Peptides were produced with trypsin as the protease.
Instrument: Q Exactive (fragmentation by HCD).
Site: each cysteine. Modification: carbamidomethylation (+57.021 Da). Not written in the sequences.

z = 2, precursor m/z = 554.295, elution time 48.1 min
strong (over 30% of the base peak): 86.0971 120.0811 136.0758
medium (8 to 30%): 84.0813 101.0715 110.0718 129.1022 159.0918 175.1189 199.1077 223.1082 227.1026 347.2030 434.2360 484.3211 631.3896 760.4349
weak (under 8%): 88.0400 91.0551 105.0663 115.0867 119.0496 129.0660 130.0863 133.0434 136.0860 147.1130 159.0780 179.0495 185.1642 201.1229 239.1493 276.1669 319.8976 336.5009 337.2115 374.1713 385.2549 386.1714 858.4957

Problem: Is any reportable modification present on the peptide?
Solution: No modifications to list.

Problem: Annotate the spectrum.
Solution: 175.1189 (y(1) +R), 385.2549 (y(3) +PL), 484.3211 (y(4) +V), 631.3896 (y(5) +F), 760.4349 (y(6) +E), 223.1082 (a(2)), 199.1077 (internal PE-CO), 227.1026 (internal PE), 374.1713 (internal PEF), 86.0971 (immonium L/I), 120.0811 (immonium F), 136.0758 (immonium Y)

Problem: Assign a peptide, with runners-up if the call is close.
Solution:
1) SYPEFVPLR (prob. 0.99)

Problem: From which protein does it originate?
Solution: H(+)-transporting two-sector ATPase (RRG08_008496, A0AAE0Z867), residues 473 to 481.

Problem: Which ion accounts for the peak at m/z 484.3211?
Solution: The ion observed at m/z 484.3211 is y(4). It represents the last 4 residues (VPLR), charge 1+.